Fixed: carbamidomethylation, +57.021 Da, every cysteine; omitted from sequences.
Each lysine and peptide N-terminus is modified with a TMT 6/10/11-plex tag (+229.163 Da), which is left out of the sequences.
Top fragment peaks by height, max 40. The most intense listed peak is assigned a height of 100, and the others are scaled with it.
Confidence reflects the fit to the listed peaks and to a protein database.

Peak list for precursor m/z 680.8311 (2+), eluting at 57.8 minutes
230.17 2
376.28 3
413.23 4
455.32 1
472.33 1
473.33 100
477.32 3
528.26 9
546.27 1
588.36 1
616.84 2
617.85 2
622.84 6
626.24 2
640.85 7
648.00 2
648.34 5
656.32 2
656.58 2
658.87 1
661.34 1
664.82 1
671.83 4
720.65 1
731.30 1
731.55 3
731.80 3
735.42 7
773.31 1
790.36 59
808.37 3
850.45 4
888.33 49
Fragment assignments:
* 376.28 = y(1) +K
* 473.33 = y(2) +P
* 588.36 = y(3) +D
* 735.42 = y(4) +F
* 850.45 = y(5) +D
* 626.24 = b(4)
* 773.31 = b(5) +F
* 888.33 = b(6) +D
* 455.32 = y(2)-H2O
* 413.23 = b(3)-H3PO4
* 528.26 = b(4)-H3PO4
* 790.36 = b(6)-H3PO4
* 671.83 = prec-H2O²⁺
* 230.17 = intact tag
Best candidate: GGS[+79.9663]DFDPK
ID confidence: firm, 99%
Alternative assignments: none close
Modifications: phosphorylation on S3; Error: -0.1 ppm; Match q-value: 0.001

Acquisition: Taxon: Plasmodium falciparum 3D7. Recorded for this sample: strain: 3D7 DiCre PP7-HA:loxP; material: schizonts (saponin-lysed parasite pellet); medium: RPMI 1640 with Albumax II in human erythrocytes; extract: SMOAC phosphopeptide enrichment, basic reversed-phase fractionation; tmt channels: vehicle (DMSO) vs rapamycin-induced PP7 disruption, 5 each; fraction: fraction 4. The peptides result from digestion with trypsin. Mass spectrometer Orbitrap Eclipse, fragmentation CID.